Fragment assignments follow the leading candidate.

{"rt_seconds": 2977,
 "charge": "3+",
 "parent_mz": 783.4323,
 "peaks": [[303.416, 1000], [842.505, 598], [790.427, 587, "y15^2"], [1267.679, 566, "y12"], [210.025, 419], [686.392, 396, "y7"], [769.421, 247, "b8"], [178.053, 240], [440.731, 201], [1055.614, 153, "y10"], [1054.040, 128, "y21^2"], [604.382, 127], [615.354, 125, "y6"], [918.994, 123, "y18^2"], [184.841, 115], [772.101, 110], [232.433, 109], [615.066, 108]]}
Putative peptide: KLAQAAADPSKPDQQLAAVQAAR
Match confidence: fairly high
Other possibilities: none found
PTMs: none | Mass error: +6.1 ppm | Share of listed intensity explained: 43% | Source protein: Importin subunit alpha (Dvir\GJ10266, B4M4B9) | Species: Drosophila virilis | Observed mass: 2347.275 Da | Order not fixed by the main ion series: K1-L2, A3-A5, A6-D8, P9-K11, P12-D13, Q14-L16, A18-R23

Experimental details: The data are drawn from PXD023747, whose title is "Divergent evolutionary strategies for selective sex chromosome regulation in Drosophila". Sampled organism(s): Drosophila virilis. Sample conditions: treatment: FLAG-only control pull-down; extract: anti-FLAG affinity purification, on-bead tryptic digest. Peptides were produced with trypsin as the protease. Spectra were acquired by HCD fragmentation; the instrument was Q Exactive HF.